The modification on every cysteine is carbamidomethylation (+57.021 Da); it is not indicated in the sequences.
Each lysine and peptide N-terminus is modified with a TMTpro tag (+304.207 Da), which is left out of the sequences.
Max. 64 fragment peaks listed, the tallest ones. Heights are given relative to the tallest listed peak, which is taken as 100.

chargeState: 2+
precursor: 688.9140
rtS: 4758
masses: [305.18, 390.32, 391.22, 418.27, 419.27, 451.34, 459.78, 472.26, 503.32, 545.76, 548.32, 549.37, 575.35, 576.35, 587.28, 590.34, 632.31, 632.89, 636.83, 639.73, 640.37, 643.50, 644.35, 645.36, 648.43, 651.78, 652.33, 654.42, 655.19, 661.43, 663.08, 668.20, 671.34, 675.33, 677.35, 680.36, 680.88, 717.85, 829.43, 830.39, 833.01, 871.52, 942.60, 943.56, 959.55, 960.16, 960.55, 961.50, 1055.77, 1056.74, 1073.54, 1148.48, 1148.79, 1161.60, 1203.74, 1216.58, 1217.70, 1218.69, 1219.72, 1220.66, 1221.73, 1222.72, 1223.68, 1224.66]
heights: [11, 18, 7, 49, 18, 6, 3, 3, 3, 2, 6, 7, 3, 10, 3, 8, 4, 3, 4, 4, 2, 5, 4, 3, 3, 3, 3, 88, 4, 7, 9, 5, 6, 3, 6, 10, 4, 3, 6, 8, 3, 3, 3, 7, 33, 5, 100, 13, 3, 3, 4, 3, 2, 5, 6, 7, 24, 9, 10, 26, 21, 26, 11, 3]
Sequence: IPQGEILFR
Confidence: 98%
Chemical formula: C58[13C]7H106N14[15N]2O16
Precursor error: -1.0 ppm
Bond coverage: 5 of 8
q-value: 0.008
Measured neutral mass: 1375.813 Da
Annotation: y4 = 548.32, y5 = 677.35, y8 = 959.55, b1 = 418.27, b3 = 643.50, b5 = 829.43, b7 = 1055.77, y2-NH3 = 305.18, a1 = 390.32, b1 iso1 = 419.27

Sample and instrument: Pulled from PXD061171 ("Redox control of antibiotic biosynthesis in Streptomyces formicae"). Sample source (organism): Streptomyces formicae. The sample: material: whole-cell biomass; medium: SFM agar; time: 5 days growth. Peptides were produced with trypsin as the protease. Fragmentation was carried out by CID, with Orbitrap Eclipse as the instrument. Low-resolution MS/MS; allow 0.5 m/z on fragment masses.